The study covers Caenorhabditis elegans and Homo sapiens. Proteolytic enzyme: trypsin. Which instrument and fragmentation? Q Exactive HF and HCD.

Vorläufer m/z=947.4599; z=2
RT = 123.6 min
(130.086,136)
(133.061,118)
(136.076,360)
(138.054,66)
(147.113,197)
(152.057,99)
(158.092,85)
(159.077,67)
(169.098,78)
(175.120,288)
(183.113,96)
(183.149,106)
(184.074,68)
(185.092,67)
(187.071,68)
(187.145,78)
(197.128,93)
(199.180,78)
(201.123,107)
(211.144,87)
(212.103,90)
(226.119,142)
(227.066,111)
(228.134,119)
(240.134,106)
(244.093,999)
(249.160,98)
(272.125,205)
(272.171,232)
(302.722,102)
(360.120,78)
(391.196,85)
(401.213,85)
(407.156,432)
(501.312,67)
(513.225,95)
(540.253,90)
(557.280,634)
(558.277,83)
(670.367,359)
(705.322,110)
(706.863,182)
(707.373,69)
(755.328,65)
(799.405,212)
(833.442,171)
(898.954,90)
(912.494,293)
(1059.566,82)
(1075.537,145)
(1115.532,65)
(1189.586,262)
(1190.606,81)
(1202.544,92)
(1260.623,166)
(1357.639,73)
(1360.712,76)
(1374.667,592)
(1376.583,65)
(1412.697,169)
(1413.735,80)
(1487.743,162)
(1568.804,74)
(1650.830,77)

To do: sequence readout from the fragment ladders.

Precursor m/z 947.4599 at 2+ works out to 1892.905 Da neutral mass.

y series | from C-terminus | start H2O + H+ (19.018):
y1 175.120: +156.102 = R
y ion 557.280: +382.160 = an unread stretch
y ion 670.367: +113.087 = L/I
y ion 799.405: +129.038 = E
y ion 912.494: +113.089 = L/I
y ion 1075.537: +163.043 = Y
y ion 1189.586: +114.049 = N
y ion 1260.623: +71.037 = A
y ion 1374.667: +114.044 = N
y ion 1487.743: +113.076 = L/I
The gap from the last y ion to the whole peptide (MH+) is 406.17, which corresponds to an unread stretch

b ladder, starting at 1.007 for a proton, read from the N-terminus:
b2 244.093: +243.086 = a gap that may be D + Q, or E + N, or G + W (this step gives no order)
b3 407.156: +163.063 = Y
b ion 705.322: +298.166 = an unread stretch

What the steps support is <243.086>YLNANYLEL<382.160>R; they leave the rest open. Mass does not tell L from I, so L stands for either.

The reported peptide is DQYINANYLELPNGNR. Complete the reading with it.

243.086 Da is DQ, whose residues add up to 243.086.
382.160 Da is PNGN, whose residues add up to 382.160.
Whole peptide: calculated 1892.902 Da, measured 1892.905.

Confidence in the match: 99%
What each peak is: 136.076 immonium Y, 158.092 y1-NH3, 175.120 y1, 183.149 internal LP-CO, 211.144 internal LP, 212.103 internal PN, 227.066 b2-NH3, 228.134 internal IN, 244.093 b2, 391.196 internal YIN, 407.156 b3, 540.253 y5-NH3, 557.280 y5, 670.367 y6, 705.322 b6, 799.405 y7, 912.494 y8, 1075.537 y9, 1189.586 y10, 1260.623 y11, 1357.639 y12-NH3, 1374.667 y12, 1487.743 y13, 1650.830 y14